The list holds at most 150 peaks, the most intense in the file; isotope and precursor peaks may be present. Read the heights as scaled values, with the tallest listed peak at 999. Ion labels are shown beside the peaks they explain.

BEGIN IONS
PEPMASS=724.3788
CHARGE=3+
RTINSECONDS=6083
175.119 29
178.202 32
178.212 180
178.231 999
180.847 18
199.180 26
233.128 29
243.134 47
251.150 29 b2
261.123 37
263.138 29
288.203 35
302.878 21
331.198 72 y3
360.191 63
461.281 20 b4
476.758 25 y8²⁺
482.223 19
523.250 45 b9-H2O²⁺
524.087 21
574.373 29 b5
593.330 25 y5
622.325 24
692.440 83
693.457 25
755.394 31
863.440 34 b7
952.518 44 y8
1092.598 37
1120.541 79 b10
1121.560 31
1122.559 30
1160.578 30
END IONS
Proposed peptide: HLPILC(cam)EEAGVPYVYVPSK (0.90)
PTMs: carbamidomethylation on C6
Molecular formula: C101H155N23O28S
Precursor error: +0.6 ppm
Matched intensity: 18%
Cleavages seen: 8 of 18
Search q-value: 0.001
Precursor neutral mass: 2170.115 Da
Residues the ladder does not order: H1-L2, P3-I4, C6-E7, E8-G10, P12-V14, Y15-V16, P17-K19

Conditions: Biological source: Arabidopsis thaliana. Conditions of this sample: strain: Col-0; method: IP-MS, 140 min gradient, Orbitrap. Digested with trypsin. For these spectra the fragmentation method was HCD.